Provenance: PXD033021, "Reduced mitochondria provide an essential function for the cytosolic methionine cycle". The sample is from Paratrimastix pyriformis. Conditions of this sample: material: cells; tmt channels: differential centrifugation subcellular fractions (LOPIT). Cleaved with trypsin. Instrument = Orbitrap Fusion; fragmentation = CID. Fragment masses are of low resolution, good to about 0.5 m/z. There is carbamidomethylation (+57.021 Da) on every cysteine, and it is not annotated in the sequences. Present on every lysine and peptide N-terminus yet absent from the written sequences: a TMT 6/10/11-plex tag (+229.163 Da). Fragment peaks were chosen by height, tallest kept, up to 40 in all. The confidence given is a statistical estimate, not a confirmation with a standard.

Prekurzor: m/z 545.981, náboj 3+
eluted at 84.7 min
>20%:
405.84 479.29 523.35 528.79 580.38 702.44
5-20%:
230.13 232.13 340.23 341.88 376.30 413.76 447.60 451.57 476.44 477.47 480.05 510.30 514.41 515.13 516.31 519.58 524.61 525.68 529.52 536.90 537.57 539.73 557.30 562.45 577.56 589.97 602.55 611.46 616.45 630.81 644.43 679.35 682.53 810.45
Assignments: {"y(1) +K": 376.30, "y(2) +M[Oxidation]": 523.35, "y(3) +G": 580.38, "y(4) +V": 679.35, "y(4)++": 340.23, "y(5)++ +F": 413.76, "b(5)": 611.46, "b(6) +A": 682.53, "b(6)++": 341.88, "b(7) +Q": 810.45, "b(7)++": 405.84, "b(8)++ +F": 479.29, "b(9)++ +V": 528.79, "b(10)++ +G": 557.30, "b(11)++ +M[Oxidation]": 630.81}
Peptide call: AAAPAAQFVGM[Oxidation]K - 0.99
Monoisotopic mass: 1634.9220 Da
Explained intensity: 65%
Cleavages seen: 7 of 11
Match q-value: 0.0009
Precursor neutral mass: 1634.921 Da